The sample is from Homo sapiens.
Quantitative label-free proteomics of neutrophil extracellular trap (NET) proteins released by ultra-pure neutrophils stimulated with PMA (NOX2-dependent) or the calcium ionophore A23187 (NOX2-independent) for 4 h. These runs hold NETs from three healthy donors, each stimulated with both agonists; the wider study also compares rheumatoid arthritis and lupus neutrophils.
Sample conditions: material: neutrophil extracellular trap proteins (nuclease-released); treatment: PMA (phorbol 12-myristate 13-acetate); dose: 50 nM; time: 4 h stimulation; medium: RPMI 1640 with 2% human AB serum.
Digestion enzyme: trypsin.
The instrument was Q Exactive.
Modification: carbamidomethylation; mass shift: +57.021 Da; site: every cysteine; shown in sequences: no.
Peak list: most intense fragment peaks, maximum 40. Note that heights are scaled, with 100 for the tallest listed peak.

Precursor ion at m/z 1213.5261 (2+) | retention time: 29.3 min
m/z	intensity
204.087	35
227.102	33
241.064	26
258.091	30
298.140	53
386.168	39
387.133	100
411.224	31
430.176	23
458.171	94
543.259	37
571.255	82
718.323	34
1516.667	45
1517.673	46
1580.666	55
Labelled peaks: y3 (386.17), y14 (1580.67), b2 (258.09), b3 (387.13), b4 (458.17), b5 (571.26), b6 (718.32), y14-CH4SO (1516.67), a4 (430.18), a5 (543.26), int. PE (227.10), int. PEA (298.14), int. PEAL (411.22), y14-CH4SO M+1 (1517.67)
Best hit: CPEALFQPSFLGM(ox)ESCGIHET 0.90
Monoisotopic mass: 2425.0389 Da
Matched intensity: 92%
Measured neutral mass: 2425.038 Da
Cleavage: one end was not made by the enzyme